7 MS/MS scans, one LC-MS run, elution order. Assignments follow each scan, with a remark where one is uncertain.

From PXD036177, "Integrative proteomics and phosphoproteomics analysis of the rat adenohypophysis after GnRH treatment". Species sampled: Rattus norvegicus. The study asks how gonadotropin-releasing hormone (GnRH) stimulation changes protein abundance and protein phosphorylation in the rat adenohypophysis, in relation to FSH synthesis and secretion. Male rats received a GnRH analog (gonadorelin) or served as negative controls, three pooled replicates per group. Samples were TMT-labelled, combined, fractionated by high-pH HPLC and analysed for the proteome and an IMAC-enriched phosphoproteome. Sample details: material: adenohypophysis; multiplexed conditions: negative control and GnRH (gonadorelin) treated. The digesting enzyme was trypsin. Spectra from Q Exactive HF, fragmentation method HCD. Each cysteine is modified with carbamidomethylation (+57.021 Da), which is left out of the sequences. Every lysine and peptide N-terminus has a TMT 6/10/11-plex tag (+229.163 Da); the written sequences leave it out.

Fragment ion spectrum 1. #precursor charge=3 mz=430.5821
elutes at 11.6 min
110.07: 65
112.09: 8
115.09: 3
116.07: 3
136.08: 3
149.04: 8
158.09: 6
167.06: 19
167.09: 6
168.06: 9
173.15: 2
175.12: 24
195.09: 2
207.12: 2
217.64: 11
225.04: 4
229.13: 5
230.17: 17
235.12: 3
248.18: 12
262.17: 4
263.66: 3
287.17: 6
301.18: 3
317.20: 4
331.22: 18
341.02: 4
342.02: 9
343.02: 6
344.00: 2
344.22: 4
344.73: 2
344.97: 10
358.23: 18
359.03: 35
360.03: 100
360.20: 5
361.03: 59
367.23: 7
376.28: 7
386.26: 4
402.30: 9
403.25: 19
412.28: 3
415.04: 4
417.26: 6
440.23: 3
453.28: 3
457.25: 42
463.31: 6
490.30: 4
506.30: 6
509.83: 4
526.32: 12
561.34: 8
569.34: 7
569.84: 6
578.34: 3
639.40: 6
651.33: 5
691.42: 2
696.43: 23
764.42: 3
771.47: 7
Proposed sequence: QPALGHPGQR
Chance of being right: 99%
Modifications: only the fixed ones
Formula: C53[13C]4H93N18[15N]O15
Mass error: +3.2 ppm
Residues the ladder does not order: P2-A3, G8-Q9
Fragment annotation: 175.12 -> y1+ | 360.20 -> y3+ | 457.25 -> y4+ | 229.13 -> y4++ | 651.33 -> y6+ | 764.42 -> y7+ | 358.23 -> b1+ | 526.32 -> b3+ | 639.40 -> b4+ | 696.43 -> b5+ | 158.09 -> y1-NH3+ | 440.23 -> y4-NH3+ | 110.07 -> imm H | 112.09 -> imm R-NH3 | 230.17 -> cleaved tag

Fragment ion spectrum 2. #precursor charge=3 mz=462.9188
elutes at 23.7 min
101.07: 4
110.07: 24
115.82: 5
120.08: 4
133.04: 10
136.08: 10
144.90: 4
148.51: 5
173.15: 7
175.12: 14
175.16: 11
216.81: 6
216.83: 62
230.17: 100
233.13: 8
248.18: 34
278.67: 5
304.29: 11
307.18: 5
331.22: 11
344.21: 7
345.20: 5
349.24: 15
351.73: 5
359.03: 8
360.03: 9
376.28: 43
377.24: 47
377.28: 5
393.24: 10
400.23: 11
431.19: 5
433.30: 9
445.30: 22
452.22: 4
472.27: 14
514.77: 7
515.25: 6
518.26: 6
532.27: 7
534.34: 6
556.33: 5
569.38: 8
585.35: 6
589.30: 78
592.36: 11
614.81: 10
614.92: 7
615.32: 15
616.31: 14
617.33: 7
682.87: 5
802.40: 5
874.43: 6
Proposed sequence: NQLCEIPQR
Chance of being right: 90%
Modifications: only the fixed ones
Formula: C55[13C]4H100N17[15N]O18S
Mass error: +4.1 ppm
Residues the ladder does not order: C4-E5, P7-Q8
Fragment annotation: 175.12 -> y1+ | 400.23 -> y3+ | 802.40 -> y6+ | 344.21 -> b1+ | 472.27 -> b2+ | 585.35 -> b3+ | 874.43 -> b5+ | 101.07 -> imm Q | 133.04 -> imm C(cam) | 230.17 -> cleaved tag

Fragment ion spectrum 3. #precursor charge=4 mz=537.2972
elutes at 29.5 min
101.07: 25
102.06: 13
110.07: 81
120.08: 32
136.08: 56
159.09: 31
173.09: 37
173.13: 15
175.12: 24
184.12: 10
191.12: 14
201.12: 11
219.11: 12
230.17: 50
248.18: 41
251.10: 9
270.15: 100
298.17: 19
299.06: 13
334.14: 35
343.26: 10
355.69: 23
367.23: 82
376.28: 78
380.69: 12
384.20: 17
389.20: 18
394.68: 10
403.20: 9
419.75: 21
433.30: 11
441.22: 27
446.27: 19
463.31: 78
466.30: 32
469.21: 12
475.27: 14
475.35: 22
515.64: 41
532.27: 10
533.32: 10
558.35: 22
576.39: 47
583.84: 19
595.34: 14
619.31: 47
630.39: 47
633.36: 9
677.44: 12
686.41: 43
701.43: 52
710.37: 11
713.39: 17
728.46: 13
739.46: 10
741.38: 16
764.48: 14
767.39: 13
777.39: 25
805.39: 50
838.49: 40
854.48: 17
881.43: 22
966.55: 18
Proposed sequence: HVEDGNVTVQHAALSALR
Chance of being right: 99%
Modifications: only the fixed ones
Formula: C89[13C]4H153N28[15N]O29
Mass error: +4.8 ppm
Residues the ladder does not order: A13-L14, S15-L17
Fragment annotation: 175.12 -> y1+ | 446.27 -> y4+ | 630.39 -> y6+ | 701.43 -> y7+ | 838.49 -> y8+ | 419.75 -> y8++ | 966.55 -> y9+ | 533.32 -> y10++ | 583.84 -> y11++ | 367.23 -> b1+ | 184.12 -> b1++ | 466.30 -> b2+ | 595.34 -> b3+ | 298.17 -> b3++ | 710.37 -> b4+ | 355.69 -> b4++ | 767.39 -> b5+ | 384.20 -> b5++ | 881.43 -> b6+ | 441.22 -> b6++ | 475.27 -> y9-NH3++ | 532.27 -> b8-H2O++ | 101.07 -> imm Q | 102.06 -> imm E | 110.07 -> imm H | 230.17 -> cleaved tag

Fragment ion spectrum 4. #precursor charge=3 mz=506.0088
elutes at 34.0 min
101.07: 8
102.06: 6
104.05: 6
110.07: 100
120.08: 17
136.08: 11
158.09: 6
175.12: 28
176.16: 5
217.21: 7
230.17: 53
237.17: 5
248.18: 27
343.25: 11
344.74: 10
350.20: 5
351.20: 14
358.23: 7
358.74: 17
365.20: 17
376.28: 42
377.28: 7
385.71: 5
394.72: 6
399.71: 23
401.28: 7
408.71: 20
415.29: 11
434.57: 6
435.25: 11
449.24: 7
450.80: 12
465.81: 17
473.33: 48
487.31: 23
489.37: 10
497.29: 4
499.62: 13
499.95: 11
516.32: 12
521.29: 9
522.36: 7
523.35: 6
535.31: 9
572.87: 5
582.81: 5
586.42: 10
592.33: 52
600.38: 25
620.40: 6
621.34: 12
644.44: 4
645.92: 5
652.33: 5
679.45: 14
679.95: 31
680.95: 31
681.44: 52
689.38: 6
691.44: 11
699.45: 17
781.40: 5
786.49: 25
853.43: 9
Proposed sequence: TKLELPK
Chance of being right: 90%
Modifications: only the fixed ones
Formula: C62[13C]12H129N12[15N]3O17
Mass error: +2.7 ppm
Residues the ladder does not order: T1-K2
Fragment annotation: 376.28 -> y1+ | 473.33 -> y2+ | 237.17 -> y2++ | 586.42 -> y3+ | 358.23 -> y4++ | 344.74 -> b2++ | 401.28 -> b3++ | 465.81 -> b4++ | 102.06 -> imm E | 230.17 -> cleaved tag

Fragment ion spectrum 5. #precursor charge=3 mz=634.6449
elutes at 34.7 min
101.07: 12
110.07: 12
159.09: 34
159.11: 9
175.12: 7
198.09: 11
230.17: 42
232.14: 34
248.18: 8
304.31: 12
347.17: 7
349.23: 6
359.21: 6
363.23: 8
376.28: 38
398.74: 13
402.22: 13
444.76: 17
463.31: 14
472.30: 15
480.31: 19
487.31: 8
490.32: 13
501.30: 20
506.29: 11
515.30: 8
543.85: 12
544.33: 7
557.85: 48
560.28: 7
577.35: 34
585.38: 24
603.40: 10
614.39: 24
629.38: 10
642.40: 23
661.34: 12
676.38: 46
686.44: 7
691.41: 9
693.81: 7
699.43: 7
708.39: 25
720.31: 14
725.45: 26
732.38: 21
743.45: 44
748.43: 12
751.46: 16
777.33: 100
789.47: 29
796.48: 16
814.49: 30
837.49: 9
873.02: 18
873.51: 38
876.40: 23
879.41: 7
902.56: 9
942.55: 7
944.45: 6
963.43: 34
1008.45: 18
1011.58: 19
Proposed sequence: STNEAM(ox)EWMNSK
Chance of being right: 99%
Modifications: oxidation on M6
Formula: C74[13C]8H130N18[15N]2O27S2
Mass error: +3.4 ppm
Residues the ladder does not order: S1-E4
Fragment annotation: 376.28 -> y1+ | 463.31 -> y2+ | 577.35 -> y3+ | 708.39 -> y4+ | 661.34 -> b4+ | 732.38 -> b5+ | 879.41 -> b6+ | 1008.45 -> b7+ | 159.09 -> imm W | 230.17 -> cleaved tag

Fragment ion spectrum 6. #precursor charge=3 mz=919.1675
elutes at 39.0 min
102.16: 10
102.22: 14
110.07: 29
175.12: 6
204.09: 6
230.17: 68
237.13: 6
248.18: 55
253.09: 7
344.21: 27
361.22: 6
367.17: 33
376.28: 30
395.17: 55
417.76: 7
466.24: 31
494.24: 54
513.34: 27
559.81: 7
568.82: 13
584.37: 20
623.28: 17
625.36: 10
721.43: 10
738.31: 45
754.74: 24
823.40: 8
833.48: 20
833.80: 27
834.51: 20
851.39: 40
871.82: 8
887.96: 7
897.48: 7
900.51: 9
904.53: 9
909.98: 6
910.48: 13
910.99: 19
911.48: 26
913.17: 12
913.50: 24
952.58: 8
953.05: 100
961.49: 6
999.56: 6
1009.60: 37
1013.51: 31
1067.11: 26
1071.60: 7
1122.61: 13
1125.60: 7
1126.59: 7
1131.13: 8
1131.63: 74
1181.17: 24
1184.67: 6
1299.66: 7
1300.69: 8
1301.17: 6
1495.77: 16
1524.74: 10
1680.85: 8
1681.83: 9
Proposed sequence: AADHVEDLPGALSTLSDLHAHK
Chance of being right: 60%
Fragment annotation: 376.28 -> y1+ | 513.34 -> y2+ | 584.37 -> y3+ | 721.43 -> y4+ | 361.22 -> y4++ | 834.51 -> y5+ | 417.76 -> y5++ | 961.49 -> b17++ | 1131.63 -> y8-H2O+ | 1126.59 -> y19-NH3++ | 913.17 -> parent-H2O+++ | 913.50 -> parent-NH3+++ | 110.07 -> imm H | 230.17 -> cleaved tag

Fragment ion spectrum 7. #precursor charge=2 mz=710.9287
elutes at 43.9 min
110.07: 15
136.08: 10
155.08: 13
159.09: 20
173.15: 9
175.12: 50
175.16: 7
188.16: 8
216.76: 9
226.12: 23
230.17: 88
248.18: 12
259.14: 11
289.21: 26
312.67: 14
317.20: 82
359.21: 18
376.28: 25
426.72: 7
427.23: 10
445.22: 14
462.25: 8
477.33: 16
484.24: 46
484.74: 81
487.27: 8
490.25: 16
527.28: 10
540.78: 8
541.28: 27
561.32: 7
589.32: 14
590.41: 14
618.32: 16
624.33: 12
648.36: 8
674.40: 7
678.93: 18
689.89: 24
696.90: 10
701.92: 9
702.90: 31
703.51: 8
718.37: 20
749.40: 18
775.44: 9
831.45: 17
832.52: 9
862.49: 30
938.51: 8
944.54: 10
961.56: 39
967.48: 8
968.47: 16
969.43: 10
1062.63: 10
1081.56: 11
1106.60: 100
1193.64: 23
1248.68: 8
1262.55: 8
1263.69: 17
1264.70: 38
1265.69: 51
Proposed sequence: EMVEIITK
Chance of being right: 90%
Modifications: only the fixed ones
Formula: C58[13C]8H115N11[15N]2O18S
Mass error: +1.1 ppm
Residues the ladder does not order: none
Fragment annotation: 376.28 -> y1+ | 477.33 -> y2+ | 590.41 -> y3+ | 832.52 -> y5+ | 1062.63 -> y7+ | 359.21 -> b1+ | 490.25 -> b2+ | 589.32 -> b3+ | 718.37 -> b4+ | 831.45 -> b5+ | 944.54 -> b6+ | 462.25 -> a2+ | 561.32 -> a3+ | 701.92 -> parent-H2O++ | 230.17 -> cleaved tag